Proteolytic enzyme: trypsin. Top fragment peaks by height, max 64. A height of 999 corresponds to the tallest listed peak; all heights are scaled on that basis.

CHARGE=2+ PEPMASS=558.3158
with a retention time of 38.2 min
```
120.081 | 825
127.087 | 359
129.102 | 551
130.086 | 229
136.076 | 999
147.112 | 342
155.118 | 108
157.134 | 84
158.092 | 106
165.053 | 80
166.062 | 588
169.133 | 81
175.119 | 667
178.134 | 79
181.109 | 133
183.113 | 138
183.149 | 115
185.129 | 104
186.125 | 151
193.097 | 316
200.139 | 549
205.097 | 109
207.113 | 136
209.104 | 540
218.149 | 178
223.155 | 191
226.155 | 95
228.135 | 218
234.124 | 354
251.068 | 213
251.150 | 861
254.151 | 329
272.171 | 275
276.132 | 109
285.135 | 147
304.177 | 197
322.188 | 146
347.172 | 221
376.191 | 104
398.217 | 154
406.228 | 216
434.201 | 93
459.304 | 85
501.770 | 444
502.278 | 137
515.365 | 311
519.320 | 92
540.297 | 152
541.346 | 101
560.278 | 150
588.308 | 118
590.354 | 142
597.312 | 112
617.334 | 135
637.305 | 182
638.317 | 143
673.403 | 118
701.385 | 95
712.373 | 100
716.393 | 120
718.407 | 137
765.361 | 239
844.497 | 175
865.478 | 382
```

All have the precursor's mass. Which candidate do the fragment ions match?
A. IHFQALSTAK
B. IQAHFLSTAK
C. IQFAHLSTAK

IHFQALSTAK, option A.

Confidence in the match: high, 99%
Marked peaks: 120.081 is immonium F, 129.102 is y1-H2O+, 130.086 is y1-NH3+, 147.112 is y1+, 200.139 is y2-H2O+, 218.149 is y2+, 223.155 is a2+, 251.150 is b2+, 347.172 is int. FQA, 398.217 is b3+, 406.228 is y4+, 501.770 is y9++, 590.354 is y6+, 597.312 is b5+, 701.385 is y7-NH3+, 718.407 is y7+, 865.478 is y8+